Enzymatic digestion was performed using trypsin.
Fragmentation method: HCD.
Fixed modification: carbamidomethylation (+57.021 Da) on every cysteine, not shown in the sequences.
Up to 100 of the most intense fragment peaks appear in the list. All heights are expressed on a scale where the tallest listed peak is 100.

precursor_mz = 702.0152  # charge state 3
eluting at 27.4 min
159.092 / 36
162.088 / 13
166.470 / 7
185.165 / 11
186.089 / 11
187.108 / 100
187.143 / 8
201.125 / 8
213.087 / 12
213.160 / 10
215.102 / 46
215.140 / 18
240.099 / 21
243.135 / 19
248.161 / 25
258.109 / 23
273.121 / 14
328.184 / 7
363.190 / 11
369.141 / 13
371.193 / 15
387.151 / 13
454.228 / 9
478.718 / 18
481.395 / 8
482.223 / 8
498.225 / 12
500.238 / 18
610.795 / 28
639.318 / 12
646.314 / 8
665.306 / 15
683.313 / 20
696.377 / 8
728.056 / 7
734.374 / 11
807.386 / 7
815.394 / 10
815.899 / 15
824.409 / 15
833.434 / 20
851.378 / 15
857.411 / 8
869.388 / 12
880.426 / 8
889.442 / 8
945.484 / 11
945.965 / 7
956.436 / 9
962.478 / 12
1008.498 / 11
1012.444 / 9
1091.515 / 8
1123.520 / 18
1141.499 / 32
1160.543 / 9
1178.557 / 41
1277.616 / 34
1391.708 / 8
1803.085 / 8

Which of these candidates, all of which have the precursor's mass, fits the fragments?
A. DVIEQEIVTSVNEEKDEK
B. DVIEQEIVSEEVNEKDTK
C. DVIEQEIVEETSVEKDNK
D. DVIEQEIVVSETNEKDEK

It's B: DVIEQEIVSEEVNEKDTK. How many b and y ions match? 7 for A, 13 for B, 7 for C and 7 for D.

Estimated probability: 99%
Ion assignments: internal VI-CO at 185.17 | a2 at 187.11 | internal VI at 213.16 | b2 at 215.10 | internal IE-CO at 215.14 | internal EQ-H2O at 240.10 | internal IE at 243.14 | y2 at 248.16 | internal EQ at 258.11 | b3 at 328.18 | y3 at 363.19 | internal EQE-H2O at 369.14 | internal IEQ at 371.19 | internal EQE at 387.15 | internal IEQE at 500.24 | y11++ at 639.32 | y6 at 734.37 | y14-H2O++ at 815.39 | y14-NH3++ at 815.90 | y14++ at 824.41 | y7 at 833.43 | y15-NH3++ at 880.43 | y16++ at 945.48 | y8 at 962.48 | y9 at 1091.52 | y10-H2O at 1160.54 | y10 at 1178.56 | y11 at 1277.62